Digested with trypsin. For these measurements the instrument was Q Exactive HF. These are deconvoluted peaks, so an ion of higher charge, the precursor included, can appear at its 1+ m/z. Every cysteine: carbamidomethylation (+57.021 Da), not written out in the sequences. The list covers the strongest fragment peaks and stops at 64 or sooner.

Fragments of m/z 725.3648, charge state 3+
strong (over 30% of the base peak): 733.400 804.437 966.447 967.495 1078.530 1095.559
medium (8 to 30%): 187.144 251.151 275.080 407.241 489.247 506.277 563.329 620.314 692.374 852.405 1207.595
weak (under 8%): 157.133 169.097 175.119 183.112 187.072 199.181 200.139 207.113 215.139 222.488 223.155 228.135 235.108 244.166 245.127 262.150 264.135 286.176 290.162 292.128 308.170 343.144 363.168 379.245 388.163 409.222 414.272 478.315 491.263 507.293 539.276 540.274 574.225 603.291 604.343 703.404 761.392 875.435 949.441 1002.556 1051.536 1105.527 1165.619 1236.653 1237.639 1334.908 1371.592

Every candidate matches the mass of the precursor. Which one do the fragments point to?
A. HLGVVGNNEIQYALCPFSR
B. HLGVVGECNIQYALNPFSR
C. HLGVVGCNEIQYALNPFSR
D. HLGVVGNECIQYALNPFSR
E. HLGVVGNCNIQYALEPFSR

Result: B, HLGVVGECNIQYALNPFSR. Compare the matched b and y ions: 8 for A, 18 for B, 16 for C, 16 for D and 8 for E.

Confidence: near certain, 99%
Assigned peaks:
  967.495 y8
  1095.559 y9
  804.437 y7
  1078.530 y9-NH3
  733.400 y6
  966.447 b9
  506.277 y4
  620.314 y5
  692.374 b7
  1207.595 b11
  407.241 b4
  251.151 b2
  852.405 b8
  489.247 y4-NH3
  275.080 int. CN
  563.329 b6
  223.155 a2
  308.170 b3
  175.119 y1
  379.245 a4
  187.072 int. GE
  207.113 int. YA-CO
  245.127 y2-NH3
  235.108 int. YA
  262.150 y2
  264.135 int. QY-CO
  228.135 int. NI
  603.291 y5-NH3
  540.274 b10^2
  200.139 int. NI-CO
  539.276 y9-H2O^2
  409.222 y3
  388.163 int. CNI
  363.168 int. QYA
  875.435 y15-H2O^2
  290.162 b3-H2O
  292.128 int. QY